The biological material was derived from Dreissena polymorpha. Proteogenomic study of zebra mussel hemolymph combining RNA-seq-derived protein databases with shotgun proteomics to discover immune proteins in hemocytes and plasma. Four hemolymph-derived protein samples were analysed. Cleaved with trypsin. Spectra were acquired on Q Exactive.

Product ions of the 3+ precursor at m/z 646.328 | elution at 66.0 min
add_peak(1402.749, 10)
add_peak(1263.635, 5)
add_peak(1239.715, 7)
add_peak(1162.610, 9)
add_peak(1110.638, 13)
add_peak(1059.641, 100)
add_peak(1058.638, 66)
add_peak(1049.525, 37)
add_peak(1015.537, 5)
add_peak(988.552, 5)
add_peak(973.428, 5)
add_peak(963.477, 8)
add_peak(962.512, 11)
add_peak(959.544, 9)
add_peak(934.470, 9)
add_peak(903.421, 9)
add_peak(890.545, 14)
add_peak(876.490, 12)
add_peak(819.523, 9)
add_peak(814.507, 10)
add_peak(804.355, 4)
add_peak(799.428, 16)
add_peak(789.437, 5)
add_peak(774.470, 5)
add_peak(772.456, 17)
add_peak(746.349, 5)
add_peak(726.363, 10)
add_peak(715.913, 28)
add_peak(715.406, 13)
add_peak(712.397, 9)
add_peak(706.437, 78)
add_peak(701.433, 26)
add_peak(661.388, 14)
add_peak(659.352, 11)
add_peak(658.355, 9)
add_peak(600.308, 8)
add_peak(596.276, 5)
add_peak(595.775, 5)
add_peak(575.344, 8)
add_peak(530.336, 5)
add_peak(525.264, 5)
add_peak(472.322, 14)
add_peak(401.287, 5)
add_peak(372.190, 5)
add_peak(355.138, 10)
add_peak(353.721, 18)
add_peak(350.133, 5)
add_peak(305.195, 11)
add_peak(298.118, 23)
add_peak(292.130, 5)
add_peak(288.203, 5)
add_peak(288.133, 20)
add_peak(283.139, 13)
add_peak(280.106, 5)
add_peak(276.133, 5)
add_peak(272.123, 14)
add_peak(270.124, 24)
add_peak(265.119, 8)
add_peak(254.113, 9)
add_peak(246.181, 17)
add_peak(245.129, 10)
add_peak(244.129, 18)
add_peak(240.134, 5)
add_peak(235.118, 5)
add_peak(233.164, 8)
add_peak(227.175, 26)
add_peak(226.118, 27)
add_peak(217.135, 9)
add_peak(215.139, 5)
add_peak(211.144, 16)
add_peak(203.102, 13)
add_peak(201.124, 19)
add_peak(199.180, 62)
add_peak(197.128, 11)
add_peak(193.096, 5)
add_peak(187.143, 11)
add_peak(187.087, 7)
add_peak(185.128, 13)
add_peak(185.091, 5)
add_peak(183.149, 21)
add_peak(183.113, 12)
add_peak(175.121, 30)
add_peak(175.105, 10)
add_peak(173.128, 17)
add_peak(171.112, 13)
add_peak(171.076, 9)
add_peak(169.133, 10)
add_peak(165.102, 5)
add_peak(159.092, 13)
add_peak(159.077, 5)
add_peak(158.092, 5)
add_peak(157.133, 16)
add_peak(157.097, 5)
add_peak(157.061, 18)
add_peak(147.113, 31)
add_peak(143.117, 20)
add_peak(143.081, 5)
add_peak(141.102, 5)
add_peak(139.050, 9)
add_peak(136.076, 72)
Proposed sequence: EWGLSTTLSYSHTVEVK (confident, 99%)
Modifications: none
Formula: C87H133N21O29
Monoisotopic mass: 1935.9578 Da
Share of listed intensity explained: 19%
Bonds covered: 8 of 16
Measured neutral mass: 1935.962 Da
Order not fixed by the main ion series: E1-L4, S5-T7, S9-Y10, T13-E15
Peak assignments:
136.08  immonium Y
147.11  y1
159.09  immonium W
246.18  y2
288.13  a2
298.12  b2-H2O
355.14  b3-H2O
525.26  y9(2+)
575.34  y5
712.40  y6
726.36  y13(2+)
799.43  y7
1049.53  y9
1162.61  y10